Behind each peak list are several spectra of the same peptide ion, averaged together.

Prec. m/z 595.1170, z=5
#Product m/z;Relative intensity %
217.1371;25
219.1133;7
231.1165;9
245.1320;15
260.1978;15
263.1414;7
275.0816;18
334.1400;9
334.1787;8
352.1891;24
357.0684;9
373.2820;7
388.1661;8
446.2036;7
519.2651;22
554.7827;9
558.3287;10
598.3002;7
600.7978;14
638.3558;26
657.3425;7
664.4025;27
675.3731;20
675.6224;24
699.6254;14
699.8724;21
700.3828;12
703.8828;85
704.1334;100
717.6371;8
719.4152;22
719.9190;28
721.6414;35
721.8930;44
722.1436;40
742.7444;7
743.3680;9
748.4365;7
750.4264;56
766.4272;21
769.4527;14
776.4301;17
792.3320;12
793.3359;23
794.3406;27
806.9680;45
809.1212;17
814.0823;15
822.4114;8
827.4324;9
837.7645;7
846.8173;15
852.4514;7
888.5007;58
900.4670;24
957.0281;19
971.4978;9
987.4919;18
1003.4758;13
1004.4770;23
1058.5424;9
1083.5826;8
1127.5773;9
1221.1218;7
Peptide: SAN[Deamidated]C[Carbamidomethyl]LKAEAIHYIGDLVQRTEVELLK [99%]
Modifications: deamidation on N3 and carbamidomethylation on C4; Calculated mass: 2970.5485 Da; Intensity explained: 26%; Cleavages seen: 12 of 25; Source protein: DNA-directed RNA polymerase subunit alpha (rpoA, P0A7Z4)
Peak identities: 260.1978 is y2, 334.1787 is internal-YIG, 373.2820 is y3, 558.3287 is y9²⁺, 638.3558 is y16³⁺, 664.4025 is y11²⁺, 742.7444 is y19³⁺, 750.4264 is y13²⁺, 766.4272 is y20³⁺, 806.9680 is y14²⁺, 809.1212 is y21³⁺, 846.8173 is y22³⁺, 888.5007 is y15²⁺, 957.0281 is y16²⁺

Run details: The sample originates from Escherichia coli. The spectra were recorded with HCD fragmentation.